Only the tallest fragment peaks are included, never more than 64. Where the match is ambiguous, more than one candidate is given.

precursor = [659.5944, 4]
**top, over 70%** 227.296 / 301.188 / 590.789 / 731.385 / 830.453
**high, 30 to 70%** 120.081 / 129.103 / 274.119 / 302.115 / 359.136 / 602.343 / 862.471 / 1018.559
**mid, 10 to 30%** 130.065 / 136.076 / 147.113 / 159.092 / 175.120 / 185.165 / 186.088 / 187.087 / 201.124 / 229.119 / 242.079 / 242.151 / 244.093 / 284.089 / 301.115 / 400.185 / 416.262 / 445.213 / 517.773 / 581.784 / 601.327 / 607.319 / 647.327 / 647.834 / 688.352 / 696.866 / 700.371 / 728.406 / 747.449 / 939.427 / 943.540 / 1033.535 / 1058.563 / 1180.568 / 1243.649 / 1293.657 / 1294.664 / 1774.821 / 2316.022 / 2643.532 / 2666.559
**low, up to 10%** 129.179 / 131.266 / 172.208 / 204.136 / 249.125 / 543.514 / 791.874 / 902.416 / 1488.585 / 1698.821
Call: LQVEHPVTEM[Oxidation]IVGQDLVEWQIR (near certain, 99%)
Precursor mass error: +0.3 ppm | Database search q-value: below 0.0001 | Residues whose order the peaks leave open: L1-Q2, V3-H5, P6-E9, G13-Q14, Q20-I21
Peak assignments:
y1: 175.120
y3: 416.262
y4: 602.343
y5: 731.385
y6: 830.453
y7: 943.540
y8: 1058.563
y10: 1243.649
y12++: 728.406
b2: 242.151
b5: 607.319
b9: 1033.535
b10: 1180.568
b10++: 590.789
b11: 1293.657
b11++: 647.327
b12++: 696.866
b10-H2O++: 581.784
b12-NH3++: 688.352
GQD internal: 301.115
VGQD internal: 400.185
Imm-W: 159.092
b11++ 13C: 647.834
b11 13C: 1294.664

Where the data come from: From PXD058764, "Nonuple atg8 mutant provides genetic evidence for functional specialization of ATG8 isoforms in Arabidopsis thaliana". Sample organism: Arabidopsis thaliana. Sample details: strain: Col-0; material: seedlings, 7-day-old; extract: streptavidin pull-down of biotinylated proteins, on-bead trypsin digest. The protein sample was treated with trypsin for digestion. Fragmentation: HCD; instrument: Orbitrap Exploris 480.